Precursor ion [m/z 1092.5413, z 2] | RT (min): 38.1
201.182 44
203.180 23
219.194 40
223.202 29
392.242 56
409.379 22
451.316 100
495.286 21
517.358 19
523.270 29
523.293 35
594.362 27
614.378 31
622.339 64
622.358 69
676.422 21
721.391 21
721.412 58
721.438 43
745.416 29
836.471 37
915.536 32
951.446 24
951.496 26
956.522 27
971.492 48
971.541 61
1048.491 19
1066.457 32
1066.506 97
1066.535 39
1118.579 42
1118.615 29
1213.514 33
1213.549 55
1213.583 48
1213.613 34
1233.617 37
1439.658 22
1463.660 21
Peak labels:
| m/z | ion |
|---|---|
| 451.316 | y1 |
| 614.378 | y2 |
| 745.416 | y3 |
| 1118.579 | y6 |
| 1233.617 | y7 |
| 1463.660 | y9 |
| 392.242 | b1 |
| 523.293 | b2 |
| 622.358 | b3 |
| 721.412 | b4 |
| 1066.506 | b7 |
| 1213.583 | b8 |
| 1439.658 | b10 |
| 1048.491 | b7-18 |
| 495.286 | a2 |
| 594.362 | a3 |
Top hit: (+304.21)-SMVVDDDFPEMYK(+304.21), probability 0.99
Chemical formula: C83[13C]14H150N20[15N]2O30S2
Theoretical neutral mass: 2183.0740 Da
Precursor error: -2.7 ppm
From protein: Ig-like domain-containing protein (NEXN, A0ABI7XGP1)
Residues: 350-362
Measured neutral mass: 2183.068 Da
Order not fixed by the main ion series: P9-E10

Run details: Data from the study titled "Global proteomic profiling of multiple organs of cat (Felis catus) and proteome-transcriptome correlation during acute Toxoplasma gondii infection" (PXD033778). The biological source of the sample is Felis catus. The sample: time: 7 days post-infection. The proteins were cleaved with trypsin. Recorded on TripleTOF 5600.